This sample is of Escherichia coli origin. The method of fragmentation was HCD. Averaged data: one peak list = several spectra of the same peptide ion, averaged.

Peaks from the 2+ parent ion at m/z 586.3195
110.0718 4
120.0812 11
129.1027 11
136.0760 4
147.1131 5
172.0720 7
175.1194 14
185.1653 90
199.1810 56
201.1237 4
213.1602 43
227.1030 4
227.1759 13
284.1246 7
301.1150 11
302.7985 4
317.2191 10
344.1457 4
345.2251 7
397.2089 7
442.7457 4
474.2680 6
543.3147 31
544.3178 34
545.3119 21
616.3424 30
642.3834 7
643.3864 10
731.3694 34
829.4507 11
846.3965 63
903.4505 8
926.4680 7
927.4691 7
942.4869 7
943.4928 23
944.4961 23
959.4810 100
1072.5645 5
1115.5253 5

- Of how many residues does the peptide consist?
  The peptide has 11 residues.

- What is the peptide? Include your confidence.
  VIIDDAAEVAR [confident]

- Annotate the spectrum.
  {"959.4810": "y9", "185.1653": "a2", "846.3965": "y8", "199.1810": "int II-CO", "213.1602": "b2", "731.3694": "y7", "616.3424": "y6", "175.1194": "y1", "227.1759": "int II", "345.2251": "y3", "474.2680": "y4", "1072.5645": "y10", "344.1457": "int IDD"}

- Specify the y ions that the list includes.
  y1, y3, y4, y6, y7, y8, y9 and y10.

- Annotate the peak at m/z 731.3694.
  That's y7 at m/z 731.3694, in other words the last 7 residues (DAAEVAR), charge 1+.

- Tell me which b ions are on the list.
  b2.